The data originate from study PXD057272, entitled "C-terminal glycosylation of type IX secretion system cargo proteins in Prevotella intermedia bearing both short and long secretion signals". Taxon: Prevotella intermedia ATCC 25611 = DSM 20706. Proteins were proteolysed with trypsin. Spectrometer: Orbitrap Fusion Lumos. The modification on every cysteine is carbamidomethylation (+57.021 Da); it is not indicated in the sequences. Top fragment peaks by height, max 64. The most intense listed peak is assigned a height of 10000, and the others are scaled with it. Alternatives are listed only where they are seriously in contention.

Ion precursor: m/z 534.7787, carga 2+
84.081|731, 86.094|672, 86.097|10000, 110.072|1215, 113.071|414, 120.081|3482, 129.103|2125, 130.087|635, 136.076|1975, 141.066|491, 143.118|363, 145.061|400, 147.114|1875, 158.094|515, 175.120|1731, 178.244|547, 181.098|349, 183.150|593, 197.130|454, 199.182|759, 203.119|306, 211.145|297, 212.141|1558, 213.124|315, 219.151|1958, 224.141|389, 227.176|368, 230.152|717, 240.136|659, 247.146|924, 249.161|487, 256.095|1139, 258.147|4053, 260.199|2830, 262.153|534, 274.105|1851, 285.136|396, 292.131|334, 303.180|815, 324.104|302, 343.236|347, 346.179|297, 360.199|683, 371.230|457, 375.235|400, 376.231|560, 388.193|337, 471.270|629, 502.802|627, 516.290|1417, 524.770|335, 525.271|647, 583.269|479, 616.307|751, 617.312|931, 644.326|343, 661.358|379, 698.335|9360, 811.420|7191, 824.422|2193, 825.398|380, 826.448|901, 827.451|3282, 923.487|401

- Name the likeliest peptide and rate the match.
  SGIIYCLSR, probability 99%

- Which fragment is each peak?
  86.097  imm L/I
136.076  imm Y
145.061  b2
158.094  y1-NH3
175.120  y1
199.182  internal II-CO
227.176  internal II
230.152  a3
240.136  b3-H2O
258.147  b3
262.153  y2
324.104  internal YC
343.236  a4
371.230  b4
375.235  y3
516.290  b5-H2O
698.335  y5
811.420  y6

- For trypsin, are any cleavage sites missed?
  The peptide contains none.